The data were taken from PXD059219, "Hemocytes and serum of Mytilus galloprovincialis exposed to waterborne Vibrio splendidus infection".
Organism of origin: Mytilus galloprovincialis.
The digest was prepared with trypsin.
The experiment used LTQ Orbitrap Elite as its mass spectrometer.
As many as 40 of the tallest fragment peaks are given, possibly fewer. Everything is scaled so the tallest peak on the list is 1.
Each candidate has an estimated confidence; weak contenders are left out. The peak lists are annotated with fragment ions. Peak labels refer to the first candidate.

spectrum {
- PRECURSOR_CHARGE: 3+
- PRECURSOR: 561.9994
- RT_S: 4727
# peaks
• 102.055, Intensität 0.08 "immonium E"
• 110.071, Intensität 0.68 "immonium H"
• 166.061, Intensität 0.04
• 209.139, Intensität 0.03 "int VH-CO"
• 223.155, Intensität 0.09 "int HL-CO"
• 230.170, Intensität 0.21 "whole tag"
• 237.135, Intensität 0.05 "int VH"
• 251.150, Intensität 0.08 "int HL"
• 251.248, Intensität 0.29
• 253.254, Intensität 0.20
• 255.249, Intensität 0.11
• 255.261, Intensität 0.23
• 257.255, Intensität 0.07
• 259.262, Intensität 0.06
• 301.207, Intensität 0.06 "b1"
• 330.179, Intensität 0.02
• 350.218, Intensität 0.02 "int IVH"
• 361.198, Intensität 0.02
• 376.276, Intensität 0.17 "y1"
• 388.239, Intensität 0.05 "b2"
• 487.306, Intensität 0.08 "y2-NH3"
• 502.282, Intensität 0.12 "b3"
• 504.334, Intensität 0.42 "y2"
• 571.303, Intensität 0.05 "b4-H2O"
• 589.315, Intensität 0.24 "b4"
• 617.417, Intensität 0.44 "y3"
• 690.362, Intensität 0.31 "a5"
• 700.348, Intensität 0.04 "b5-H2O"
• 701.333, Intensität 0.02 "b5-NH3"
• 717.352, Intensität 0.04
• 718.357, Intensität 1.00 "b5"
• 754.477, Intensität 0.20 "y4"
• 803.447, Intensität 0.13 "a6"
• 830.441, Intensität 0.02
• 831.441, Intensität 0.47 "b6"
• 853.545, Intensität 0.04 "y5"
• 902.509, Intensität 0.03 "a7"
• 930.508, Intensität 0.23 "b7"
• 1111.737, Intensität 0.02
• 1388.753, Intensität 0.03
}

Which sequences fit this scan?
(tmt)-ASNSEIVHLQK(tmt) - confident, 99%